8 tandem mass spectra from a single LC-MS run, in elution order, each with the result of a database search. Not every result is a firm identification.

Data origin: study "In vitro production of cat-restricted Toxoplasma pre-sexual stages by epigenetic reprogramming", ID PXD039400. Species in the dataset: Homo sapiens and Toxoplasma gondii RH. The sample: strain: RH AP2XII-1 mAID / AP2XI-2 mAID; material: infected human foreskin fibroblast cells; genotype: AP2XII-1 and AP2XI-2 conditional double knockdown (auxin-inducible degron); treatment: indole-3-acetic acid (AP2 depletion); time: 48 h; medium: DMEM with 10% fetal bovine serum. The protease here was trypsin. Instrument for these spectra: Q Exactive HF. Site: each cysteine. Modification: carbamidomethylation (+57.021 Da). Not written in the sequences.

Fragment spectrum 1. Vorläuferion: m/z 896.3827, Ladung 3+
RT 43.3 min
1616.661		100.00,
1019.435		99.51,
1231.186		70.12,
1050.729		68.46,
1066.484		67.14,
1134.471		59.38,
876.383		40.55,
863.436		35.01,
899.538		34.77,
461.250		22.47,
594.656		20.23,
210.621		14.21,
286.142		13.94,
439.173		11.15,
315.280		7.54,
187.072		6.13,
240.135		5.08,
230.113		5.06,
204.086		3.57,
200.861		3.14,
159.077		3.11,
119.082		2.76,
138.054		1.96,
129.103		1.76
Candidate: DAVAEKDEAHQTEEEEENGDTGGAR - probable
Explained intensity: 31% | Organism: Toxoplasma gondii
Annotated peaks: a2 159.077, b2 187.072, b3 286.142, y5 461.250, y9 876.383, b10 1066.484, y11 1134.471

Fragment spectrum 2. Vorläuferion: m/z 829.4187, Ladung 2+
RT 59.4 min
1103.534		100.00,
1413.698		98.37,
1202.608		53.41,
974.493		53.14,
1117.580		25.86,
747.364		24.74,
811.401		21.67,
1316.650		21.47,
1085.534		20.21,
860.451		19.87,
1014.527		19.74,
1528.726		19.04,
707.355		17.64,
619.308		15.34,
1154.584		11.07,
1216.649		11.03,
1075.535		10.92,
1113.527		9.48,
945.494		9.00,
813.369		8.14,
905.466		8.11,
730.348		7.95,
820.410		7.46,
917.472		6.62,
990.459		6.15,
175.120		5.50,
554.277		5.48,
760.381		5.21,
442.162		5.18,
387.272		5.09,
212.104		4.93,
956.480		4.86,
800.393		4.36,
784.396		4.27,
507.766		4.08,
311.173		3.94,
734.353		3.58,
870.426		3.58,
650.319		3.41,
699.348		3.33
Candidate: unassigned

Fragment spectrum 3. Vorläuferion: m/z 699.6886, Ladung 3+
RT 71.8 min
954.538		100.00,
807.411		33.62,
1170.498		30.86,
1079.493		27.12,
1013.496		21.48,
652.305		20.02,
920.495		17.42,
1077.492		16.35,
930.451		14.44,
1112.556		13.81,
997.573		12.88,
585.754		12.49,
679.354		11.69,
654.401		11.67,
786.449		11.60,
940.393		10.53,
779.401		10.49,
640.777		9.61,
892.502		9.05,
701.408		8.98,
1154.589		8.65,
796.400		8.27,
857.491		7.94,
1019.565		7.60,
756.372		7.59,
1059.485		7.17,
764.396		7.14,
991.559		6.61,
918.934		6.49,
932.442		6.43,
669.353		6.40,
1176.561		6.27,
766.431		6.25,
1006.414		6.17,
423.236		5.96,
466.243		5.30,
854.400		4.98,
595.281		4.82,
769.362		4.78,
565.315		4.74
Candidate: unidentified
Several fragments fit a peptide of similar m/z: RPPDVNQLVM(ox)SSHTEELK (3+, m/z 699.36): b4 466.243, b6 679.354, b7 807.411, b8 920.495, y8 930.451, b9 1019.565, y9 1077.492, y10 1176.561

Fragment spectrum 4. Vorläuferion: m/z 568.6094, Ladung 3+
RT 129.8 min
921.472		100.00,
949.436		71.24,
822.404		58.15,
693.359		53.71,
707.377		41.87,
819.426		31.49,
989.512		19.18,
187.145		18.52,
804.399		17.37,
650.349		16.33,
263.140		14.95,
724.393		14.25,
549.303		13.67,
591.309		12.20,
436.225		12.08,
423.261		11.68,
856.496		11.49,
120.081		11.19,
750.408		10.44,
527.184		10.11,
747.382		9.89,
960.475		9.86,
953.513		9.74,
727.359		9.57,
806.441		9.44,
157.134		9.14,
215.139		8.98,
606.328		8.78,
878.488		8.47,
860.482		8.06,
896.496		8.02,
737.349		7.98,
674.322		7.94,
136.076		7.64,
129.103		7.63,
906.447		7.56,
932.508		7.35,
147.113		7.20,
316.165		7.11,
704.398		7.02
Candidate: ELNSPSSRGQALCER - outside chance; else ITNNM(ox)FCVGFLEGGK selected as M+1 - outside chance
Another sequence also explains some of the peaks.
Annotated peaks for the first candidate: a2 215.139, b8++ 436.225, y12++ 674.322, y8 989.512

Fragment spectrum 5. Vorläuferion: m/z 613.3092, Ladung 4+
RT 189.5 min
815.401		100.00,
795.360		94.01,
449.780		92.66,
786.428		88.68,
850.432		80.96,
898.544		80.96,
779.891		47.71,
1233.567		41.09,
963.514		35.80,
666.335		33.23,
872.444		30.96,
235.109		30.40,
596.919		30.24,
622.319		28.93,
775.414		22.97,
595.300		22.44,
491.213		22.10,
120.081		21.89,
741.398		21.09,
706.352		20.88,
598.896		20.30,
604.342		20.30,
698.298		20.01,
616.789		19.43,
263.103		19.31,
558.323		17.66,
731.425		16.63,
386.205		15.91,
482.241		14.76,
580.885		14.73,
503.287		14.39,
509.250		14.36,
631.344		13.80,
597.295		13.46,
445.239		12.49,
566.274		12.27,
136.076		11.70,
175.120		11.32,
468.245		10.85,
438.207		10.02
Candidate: NTTYDLIANIVHDGKPSEGSYR - probable
Explained intensity: 26% | Organism: Homo sapiens
Annotated peaks: Y immonium 136.076, y1 175.120, y4 482.241, y11++ 616.789, y6 698.298, y14++ 779.891, y7 795.360, y15++ 815.401

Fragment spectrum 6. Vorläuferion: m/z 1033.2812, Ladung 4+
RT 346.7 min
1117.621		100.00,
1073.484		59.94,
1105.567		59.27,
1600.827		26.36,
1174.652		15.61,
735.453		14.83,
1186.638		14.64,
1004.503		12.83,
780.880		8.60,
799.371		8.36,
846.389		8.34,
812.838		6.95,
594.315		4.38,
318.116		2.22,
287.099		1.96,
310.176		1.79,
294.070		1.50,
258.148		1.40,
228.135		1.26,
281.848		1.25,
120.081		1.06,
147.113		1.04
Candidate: unassigned

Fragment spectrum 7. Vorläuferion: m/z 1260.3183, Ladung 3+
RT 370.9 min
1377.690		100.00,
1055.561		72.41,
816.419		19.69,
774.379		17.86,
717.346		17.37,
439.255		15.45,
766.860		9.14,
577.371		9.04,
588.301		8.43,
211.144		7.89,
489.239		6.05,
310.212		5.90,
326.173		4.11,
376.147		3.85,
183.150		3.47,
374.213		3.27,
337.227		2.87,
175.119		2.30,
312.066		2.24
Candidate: YDPLVEVPLPPGIVIWTQHQYYDGAGWLALPDR - uncertain
Annotated peaks: y1 175.119, internal PL-CO 183.150, internal PL 211.144, internal PLV 310.212, b3 376.147, internal PLVE 439.255, b4 489.239, internal PPGIVI 577.371, b5 588.301, b6 717.346, b7 816.419, y10 1055.561

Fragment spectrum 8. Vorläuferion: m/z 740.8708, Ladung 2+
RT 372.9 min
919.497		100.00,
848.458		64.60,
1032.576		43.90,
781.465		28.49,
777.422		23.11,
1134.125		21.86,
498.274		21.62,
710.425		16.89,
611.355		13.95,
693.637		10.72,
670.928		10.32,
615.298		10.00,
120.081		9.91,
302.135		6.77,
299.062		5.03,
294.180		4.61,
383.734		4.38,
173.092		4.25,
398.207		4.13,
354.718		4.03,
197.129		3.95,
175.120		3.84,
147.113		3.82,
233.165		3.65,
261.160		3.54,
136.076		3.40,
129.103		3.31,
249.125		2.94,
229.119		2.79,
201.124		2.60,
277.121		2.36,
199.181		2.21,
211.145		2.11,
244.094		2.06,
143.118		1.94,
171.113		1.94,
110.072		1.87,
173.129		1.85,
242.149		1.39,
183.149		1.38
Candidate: unidentified